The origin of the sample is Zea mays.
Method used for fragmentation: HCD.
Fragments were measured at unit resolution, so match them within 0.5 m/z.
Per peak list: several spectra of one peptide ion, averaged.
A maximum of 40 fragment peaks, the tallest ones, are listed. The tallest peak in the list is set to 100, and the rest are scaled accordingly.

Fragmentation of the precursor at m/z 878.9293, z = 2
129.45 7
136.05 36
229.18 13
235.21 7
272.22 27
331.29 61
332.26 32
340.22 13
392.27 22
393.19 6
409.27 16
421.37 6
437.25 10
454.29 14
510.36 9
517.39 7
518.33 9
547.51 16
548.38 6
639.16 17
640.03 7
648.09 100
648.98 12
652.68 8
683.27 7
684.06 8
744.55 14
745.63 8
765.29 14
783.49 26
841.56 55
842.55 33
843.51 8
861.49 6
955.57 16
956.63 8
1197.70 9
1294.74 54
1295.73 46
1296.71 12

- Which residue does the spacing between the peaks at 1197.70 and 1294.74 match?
  The residue mass of proline (P) is 97.05, which matches the gap of 97.04.

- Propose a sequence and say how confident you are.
  IDYAPGGQNPPHTHPR
Assignment confidence: very high, 99%
Other contenders: none found

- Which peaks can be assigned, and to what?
  272.22 -> y2, 409.27 -> y3, 510.36 -> y4, 744.55 -> y6, 841.56 -> y7, 955.57 -> y8, 1197.70 -> y11, 1294.74 -> y12, 648.09 -> y12^2, 683.27 -> y13^2, 765.29 -> y14^2, 229.18 -> b2, 392.27 -> b3, 136.05 -> imm Y, 393.19 -> b3+i, 745.63 -> y6+i, 842.55 -> y7+i, 956.63 -> y8+i, 1295.73 -> y12+i

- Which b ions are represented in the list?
  b2 and b3.

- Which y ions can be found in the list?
  y2, y3, y4, y6, y7, y8, y11, y12, y13 and y14.

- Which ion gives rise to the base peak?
  m/z 648.09 is identified as y12^2, representing the last 12 residues (PGGQNPPHTHPR), charge 2+.